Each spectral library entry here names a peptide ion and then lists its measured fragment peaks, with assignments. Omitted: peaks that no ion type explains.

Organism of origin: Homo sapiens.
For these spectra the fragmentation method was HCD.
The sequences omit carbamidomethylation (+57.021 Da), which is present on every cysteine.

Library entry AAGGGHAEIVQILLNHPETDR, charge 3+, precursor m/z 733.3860
- 110.073   22 "imm(H)"
- 175.120   46 "y1"
- 228.135   10 "int. VQ"
- 252.110   8 "y4-NH3++"
- 391.194   9 "y3"
- 451.207   8 "b6"
- 494.251   10 "a7"
- 522.248   14 "b7"
- 609.335   8 "b13++"
- 617.292   100 "y5"
- 651.286   31 "b8"
- 754.358   27 "y6"
- 764.366   29 "b9"
- 863.445   8 "b10"
- 868.388   50 "y7"
- 981.481   39 "y8"
- 991.508   39 "b11"
- 1094.562   12 "y9"
- 1104.599   13 "b12"
Posterior probability: 99%

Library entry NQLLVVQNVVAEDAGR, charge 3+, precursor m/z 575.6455
- 129.066   2 "int. AG"
- 143.117   3 "int. VA-CO"
- 158.092   3 "y1-NH3"
- 171.112   3 "int. VA"
- 175.119   7 "y1"
- 186.124   5 "int. NV-CO"
- 199.180   4 "int. LL-CO"
- 214.118   2 "int. NV"
- 215.114   3 "a2"
- 225.098   3 "b2-H2O"
- 226.082   13 "b2-NH3"
- 227.175   4 "int. LL"
- 228.134   10 "int. VQ"
- 232.140   3 "y2"
- 243.108   41 "b2"
- 303.177   33 "y3"
- 316.113   3 "int. AED"
- 326.242   2 "int. LLV"
- 327.202   3 "int. VVQ"
- 339.166   4 "b3-NH3"
- 342.177   13 "int. VQN"
- 356.192   30 "b3"
- 418.203   15 "y4"
- 441.242   5 "int. VVQN"
- 452.248   4 "b4-NH3"
- 469.276   23 "b4"
- 547.247   19 "y5"
- 551.321   7 "b5-NH3"
- 568.344   32 "b5"
- 618.283   78 "y6"
- 650.389   8 "b6-NH3"
- 667.413   12 "b6"
- 717.351   100 "y7"
- 778.439   3 "b7-NH3"
- 795.472   5 "b7"
- 816.421   8 "y8"
- 892.487   6 "b8-NH3"
- 909.513   10 "b8"
- 930.461   14 "y9"
- 1008.580   3 "b9"
- 1009.577   3 "b9 13C"
Posterior probability: 99%